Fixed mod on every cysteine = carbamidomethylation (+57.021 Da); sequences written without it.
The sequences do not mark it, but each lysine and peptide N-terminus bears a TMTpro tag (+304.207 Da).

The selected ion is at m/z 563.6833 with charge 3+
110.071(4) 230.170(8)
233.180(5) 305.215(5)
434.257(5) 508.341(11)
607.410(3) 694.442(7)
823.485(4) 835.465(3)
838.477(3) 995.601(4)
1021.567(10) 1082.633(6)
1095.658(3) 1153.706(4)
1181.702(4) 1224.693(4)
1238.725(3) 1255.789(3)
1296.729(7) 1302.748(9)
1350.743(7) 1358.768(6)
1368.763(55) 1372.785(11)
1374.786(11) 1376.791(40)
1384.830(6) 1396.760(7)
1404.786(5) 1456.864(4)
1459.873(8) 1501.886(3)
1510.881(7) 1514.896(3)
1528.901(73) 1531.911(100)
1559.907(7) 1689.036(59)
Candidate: EKESVGK
Match confidence: 0.90
Other possibilities: none in contention
Molecular formula: C56[13C]21H132N12[15N]6O22 | Monoisotopic mass: 1688.0290 Da | Precursor error: -0.6 ppm | Cleavages seen: 6 of 6 | Protein: LIM domain and actin-binding protein 1 (Lima1, F1LR10) | Location: 642-648 | Order not fixed by the main ion series: none
Peak identities: 1689.036 (p), 508.341 (y2), 694.442 (y4), 1082.633 (b4), 305.215 (tag ion), 434.257 (b1), 1181.702 (b5), 995.601 (b3), 1153.706 (a5), 823.485 (y5), 1255.789 (y6), 607.410 (y3), 1238.725 (b6)

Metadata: The sample analysed here came from Rattus norvegicus. Sample conditions: material: hippocampus; time: aged (70 weeks old at start); tmt mix: ethanol gavage and water gavage rats; fraction: 4. Protease used: trypsin. The measurements were made on Q Exactive HF.